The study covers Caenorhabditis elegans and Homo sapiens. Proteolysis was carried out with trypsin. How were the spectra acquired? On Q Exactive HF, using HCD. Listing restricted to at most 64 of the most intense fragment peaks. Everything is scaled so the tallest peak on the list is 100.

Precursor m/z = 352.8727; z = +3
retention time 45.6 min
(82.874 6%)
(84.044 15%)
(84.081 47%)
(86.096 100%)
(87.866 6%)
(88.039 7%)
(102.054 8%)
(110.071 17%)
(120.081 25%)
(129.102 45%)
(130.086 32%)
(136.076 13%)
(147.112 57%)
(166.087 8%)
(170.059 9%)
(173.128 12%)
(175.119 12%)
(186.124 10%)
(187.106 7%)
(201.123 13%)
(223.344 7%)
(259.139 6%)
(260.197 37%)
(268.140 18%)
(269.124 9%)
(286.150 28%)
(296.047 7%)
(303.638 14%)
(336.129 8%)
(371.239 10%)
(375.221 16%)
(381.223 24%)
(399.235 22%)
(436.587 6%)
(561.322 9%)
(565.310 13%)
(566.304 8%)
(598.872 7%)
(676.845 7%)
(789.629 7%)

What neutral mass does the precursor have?
The m/z less the proton mass (1.00728), all multiplied by 3, is 1055.596 Da.

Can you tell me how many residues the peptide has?
A total of 9 residues.

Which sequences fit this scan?
- ERLPSVDLK - 99%

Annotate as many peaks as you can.
86.096: L/I immonium; 147.112: y(1); 84.081: K-NH3 immonium; 129.102: y(1)-H2O; 260.197: y(2); 130.086: y(1)-NH3; 286.150: b(2); 381.223: b(3)-H2O; 399.235: b(3); 268.140: b(2)-H2O; 375.221: y(3); 84.044: E-H2O immonium; 565.310: b(5)-H2O; 371.239: a(3); 561.322: y(5); 269.124: b(2)-NH3; 102.054: a(1); 88.039: D immonium; 187.106: internal-SV